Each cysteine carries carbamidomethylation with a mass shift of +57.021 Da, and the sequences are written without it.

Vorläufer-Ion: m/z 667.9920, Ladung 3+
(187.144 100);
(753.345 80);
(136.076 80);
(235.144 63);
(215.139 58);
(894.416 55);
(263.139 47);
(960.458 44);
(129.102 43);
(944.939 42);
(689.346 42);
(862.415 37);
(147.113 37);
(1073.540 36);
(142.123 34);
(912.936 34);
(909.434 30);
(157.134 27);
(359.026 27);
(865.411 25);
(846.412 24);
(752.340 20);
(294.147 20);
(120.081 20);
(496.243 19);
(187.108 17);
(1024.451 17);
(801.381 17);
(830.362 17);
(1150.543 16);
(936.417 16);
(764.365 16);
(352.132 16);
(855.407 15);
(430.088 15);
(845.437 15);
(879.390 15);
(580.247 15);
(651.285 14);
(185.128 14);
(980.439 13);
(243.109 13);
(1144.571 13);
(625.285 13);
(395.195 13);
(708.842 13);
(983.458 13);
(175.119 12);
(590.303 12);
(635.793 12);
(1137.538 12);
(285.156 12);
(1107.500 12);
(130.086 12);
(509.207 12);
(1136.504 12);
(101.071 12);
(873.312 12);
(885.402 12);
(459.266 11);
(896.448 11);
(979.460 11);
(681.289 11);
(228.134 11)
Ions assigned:
147.11 → y1 +K
294.15 → y2 +M(ox)
395.20 → y3 +T
496.24 → y4 +T
625.29 → y5 +E
753.35 → y7 +GA
909.43 → y9 +GV
1024.45 → y10 +D
1137.54 → y11 +I
708.84 → y14^2 +HAA
801.38 → y17^2 +GGA
894.42 → y19^2 +GE
944.94 → y20^2 +T
215.14 → b2 +IT
865.41 → b10
1150.54 → b13 +IDG
689.35 → b16^2 +VGA
129.10 → y1-H2O
130.09 → y1-NH3
845.44 → y9-CH4SO
960.46 → y10-CH4SO
1073.54 → y11-CH4SO
764.37 → y16-NH3^2
862.42 → y19-CH4SO^2
885.40 → y19-H2O^2
912.94 → y20-CH4SO^2
936.42 → y20-NH3^2
187.14 → a2
157.13 → int(AI-CO)
185.13 → int(AI)
228.13 → int(VGA)
285.16 → int(GVGA)
ID: ITGEGGAHAAIDGVGAETTM(ox)K (prob. 0.99)
Mods: oxidation on M20
Calculated mass: 2000.9473 Da
Precursor mass error: +3.4 ppm
Intensity explained: 60%
Bond coverage: 14 of 20
From protein: Uncharacterized protein (AXG93_1626s1070, A0A176W7N7)
Location: 255-275
Species: Marchantia polymorpha
Order not shown by the fragments: G3-E4, G5-A7, H8-A10, G15-A16

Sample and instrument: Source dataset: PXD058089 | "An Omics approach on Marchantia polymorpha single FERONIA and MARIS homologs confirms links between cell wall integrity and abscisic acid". The sample originates from Marchantia polymorpha. The sample: run type: fraction series; material: thallus with rhizoids; pooled conditions: Tak-1, Tak-2, Mpfer-1, Mpmri-1; extract: strong cation exchange fractionation; fraction: SCX fraction 5. The proteins underwent trypsin digestion. Mass spectrometer: Q Exactive Plus. Fragmentation method: HCD.